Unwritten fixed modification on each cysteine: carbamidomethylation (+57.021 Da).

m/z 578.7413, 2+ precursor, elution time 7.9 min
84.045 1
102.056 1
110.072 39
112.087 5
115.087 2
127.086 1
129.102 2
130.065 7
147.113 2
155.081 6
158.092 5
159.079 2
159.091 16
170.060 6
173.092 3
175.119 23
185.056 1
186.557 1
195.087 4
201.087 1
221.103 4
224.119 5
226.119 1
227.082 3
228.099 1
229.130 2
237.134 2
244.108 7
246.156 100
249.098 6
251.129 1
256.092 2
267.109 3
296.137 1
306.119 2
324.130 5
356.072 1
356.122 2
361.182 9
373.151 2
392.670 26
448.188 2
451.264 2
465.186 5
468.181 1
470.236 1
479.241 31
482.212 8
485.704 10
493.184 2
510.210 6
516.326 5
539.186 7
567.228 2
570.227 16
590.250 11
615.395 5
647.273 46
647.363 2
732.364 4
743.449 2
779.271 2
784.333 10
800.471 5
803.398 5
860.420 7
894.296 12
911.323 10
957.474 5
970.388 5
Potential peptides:
1. WGEHGGGDDAR - 99%
PTMs: none
Chemical formula: C47H65N17O18
Calculated mass: 1155.4693 Da
Mass error: -1.1 ppm
Matched intensity: 70%
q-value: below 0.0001
Source protein: Tetratricopeptide repeat protein (MXAN_5319, Q1D1K3)
Location: 384-394
Neutral mass: 1155.468 Da
Marked peaks: 175.119 y1, 246.156 y2, 361.182 y3, 590.250 y6, 647.273 y7, 784.333 y8, 392.670 y8²⁺, 970.388 y10, 485.704 y10²⁺, 244.108 b2, 373.151 b3, 510.210 b4, 567.228 b5, 911.323 b9, 158.092 y1-NH3, 229.130 y2-NH3, 448.188 y9-H2O²⁺, 482.212 a4, 570.227 precursor-NH3²⁺, 195.087 int(HG), 249.098 int(EH-H2O), 267.109 int(EH), 306.119 int(GEH-H2O), 324.130 int(GEH), 84.045 imm(E-H2O), 102.056 imm(E), 110.072 imm(H), 112.087 imm(R-NH3), 159.091 imm(W)
Another precursor seems to contribute: AEPGAGQTAAER, charge 2, m/z 579.28; its peaks: 201.087 b2, 732.364 y7, 803.398 y8, 860.420 y9, 957.474 y10

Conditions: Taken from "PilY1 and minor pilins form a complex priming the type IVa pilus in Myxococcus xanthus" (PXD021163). The sample is from Myxococcus xanthus DK 1622. Conditions of this sample: strain: DK1622 derivative. The peptides result from digestion with trypsin. Measurements were performed with Q Exactive as the instrument.